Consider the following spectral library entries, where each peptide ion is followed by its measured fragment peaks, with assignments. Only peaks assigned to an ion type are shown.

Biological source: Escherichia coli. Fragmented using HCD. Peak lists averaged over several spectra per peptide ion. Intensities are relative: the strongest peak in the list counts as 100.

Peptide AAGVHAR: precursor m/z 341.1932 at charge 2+
mass=175.118;height=100 y1+,mass=110.071;height=60 immonium H,mass=539.304;height=38 y5+,mass=115.087;height=31 a2+,
mass=383.214;height=27 y3+,mass=158.092;height=20 y1-NH3+,mass=112.087;height=17 immonium R-NH3,mass=305.673;height=14 y6++,
mass=143.081;height=13 b2+,mass=246.158;height=12 y2+
Estimated probability: 98%